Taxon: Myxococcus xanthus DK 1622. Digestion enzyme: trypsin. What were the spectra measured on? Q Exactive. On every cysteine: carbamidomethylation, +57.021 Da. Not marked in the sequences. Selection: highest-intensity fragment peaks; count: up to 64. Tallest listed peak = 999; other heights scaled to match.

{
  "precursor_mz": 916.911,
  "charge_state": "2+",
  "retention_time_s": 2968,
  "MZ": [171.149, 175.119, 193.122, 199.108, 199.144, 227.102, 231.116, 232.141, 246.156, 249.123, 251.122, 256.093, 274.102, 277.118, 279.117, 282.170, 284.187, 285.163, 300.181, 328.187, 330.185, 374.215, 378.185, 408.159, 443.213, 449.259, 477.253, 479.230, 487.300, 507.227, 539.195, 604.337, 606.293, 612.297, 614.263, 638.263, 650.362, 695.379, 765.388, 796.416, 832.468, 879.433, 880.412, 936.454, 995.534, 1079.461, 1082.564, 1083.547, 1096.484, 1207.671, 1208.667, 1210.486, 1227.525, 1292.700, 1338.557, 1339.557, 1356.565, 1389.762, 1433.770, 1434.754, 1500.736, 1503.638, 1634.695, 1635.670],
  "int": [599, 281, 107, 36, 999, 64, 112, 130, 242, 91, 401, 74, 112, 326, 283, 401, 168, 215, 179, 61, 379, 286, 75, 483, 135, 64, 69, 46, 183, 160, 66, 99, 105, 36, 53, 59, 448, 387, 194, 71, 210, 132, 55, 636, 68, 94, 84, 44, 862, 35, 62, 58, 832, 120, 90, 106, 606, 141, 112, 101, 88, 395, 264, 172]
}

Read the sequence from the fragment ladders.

The precursor ion at m/z 916.911 carries charge 2+, so its neutral mass is 1831.807 Da.

Here is the y series, read from the C-terminus and starting from water plus a proton (19.018):
y1 175.119: +156.101 = R
y2 246.156: +71.037 = A
y3 374.215: +128.059 = Q
y4 487.300: +113.085 = L/I
y5 650.362: +163.062 = Y
y6 765.388: +115.026 = D
y7 879.433: +114.045 = N
y8 936.454: +57.021 = G
y9 1096.484: +160.030 = C(+57.02)
y10 1227.525: +131.041 = M
y11 1356.565: +129.040 = E
y12 1503.638: +147.073 = F
Remainder from the last y ion to MH+: 329.18 = a gap of unknown composition

The b ladder begins at 1.007 (a proton) and is read from the N-terminus:
b2 199.144: +198.137 = a mass that would fit V + V
b3 330.185: +131.041 = M
b4 477.253: +147.068 = F
b5 606.293: +129.040 = E

The steps fix [198.137]MFEMCGNDYLQAR, where a mass stands for residues that they leave open. I and L are not distinguished.

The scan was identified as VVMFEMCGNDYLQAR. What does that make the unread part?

198.137 = VV (calculated 198.137)
Peptide mass: 1831.806 Da (calculated).

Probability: 99%
Annotated peaks: 171.149 -> a2, 175.119 -> y1, 199.144 -> b2, 231.116 -> int. VM, 246.156 -> y2, 249.123 -> int. FE-CO, 251.122 -> int. MF-CO, 277.118 -> int. FE, 279.117 -> int. MF, 330.185 -> b3, 374.215 -> y3, 378.185 -> int. VMF, 408.159 -> int. MFE, 449.259 -> a4, 477.253 -> b4, 487.300 -> y4, 507.227 -> int. VMFE, 606.293 -> b5, 614.263 -> y10²⁺, 650.362 -> y5, 765.388 -> y6, 879.433 -> y7, 936.454 -> y8, 1079.461 -> y9-NH3, 1096.484 -> y9, 1227.525 -> y10, 1338.557 -> y11-H2O, 1339.557 -> y11-H2O iso1, 1356.565 -> y11, 1503.638 -> y12